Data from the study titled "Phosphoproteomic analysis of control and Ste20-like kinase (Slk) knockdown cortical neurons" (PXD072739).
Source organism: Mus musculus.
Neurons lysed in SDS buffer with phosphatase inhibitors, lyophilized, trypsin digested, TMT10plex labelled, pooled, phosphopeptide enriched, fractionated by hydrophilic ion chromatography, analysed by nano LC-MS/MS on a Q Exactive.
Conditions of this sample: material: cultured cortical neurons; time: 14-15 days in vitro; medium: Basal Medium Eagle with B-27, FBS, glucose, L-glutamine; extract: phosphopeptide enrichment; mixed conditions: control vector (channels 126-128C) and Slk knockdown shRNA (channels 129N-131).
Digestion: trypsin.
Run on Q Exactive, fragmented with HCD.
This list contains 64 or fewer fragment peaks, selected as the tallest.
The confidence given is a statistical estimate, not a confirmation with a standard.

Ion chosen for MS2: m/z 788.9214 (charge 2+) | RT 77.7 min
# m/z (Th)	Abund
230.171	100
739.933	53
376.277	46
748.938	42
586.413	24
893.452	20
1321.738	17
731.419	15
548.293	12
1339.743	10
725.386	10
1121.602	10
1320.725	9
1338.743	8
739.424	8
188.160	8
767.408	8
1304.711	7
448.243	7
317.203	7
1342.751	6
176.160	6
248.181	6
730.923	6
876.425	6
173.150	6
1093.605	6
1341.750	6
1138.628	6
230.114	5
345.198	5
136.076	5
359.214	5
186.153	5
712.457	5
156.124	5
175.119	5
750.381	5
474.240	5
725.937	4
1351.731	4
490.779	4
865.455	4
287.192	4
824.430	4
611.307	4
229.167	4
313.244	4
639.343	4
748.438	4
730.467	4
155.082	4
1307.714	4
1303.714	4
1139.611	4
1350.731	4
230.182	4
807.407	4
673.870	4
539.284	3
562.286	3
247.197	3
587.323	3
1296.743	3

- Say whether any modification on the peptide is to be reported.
  Reportable modification: yes; a TMT 6/10/11-plex tag on the N-terminus, phosphorylation on S6 and a TMT 6/10/11-plex tag on K9.

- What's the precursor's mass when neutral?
  1575.828 Da = 2 × (m/z − 1.00728).

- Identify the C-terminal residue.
  Lysine, K.

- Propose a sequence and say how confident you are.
  * [TMT6plex]-SMYRGS[Phospho]PIK[TMT6plex] (confidence 0.99)

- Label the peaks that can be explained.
  136.08 [Imm-Y] | 230.17 [whole tag] | 317.20 [b1+] | 376.28 [y1+] | 448.24 [b2+] | 586.41 [y3+] | 611.31 [b3+] | 712.46 [y5-H3PO4+] | 739.93 [precursor-H3PO4++] | 750.38 [b4-NH3+] | 767.41 [b4+] | 807.41 [b5-NH3+] | 824.43 [b5+] | 893.45 [b6-H3PO4+]

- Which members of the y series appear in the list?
  y1 and y3.

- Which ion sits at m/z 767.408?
  What appears at m/z 767.408 is b4+, namely the first 4 residues (SMYR), charge 1+.

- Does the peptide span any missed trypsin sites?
  Cleavage was missed after R4, for a total of 1.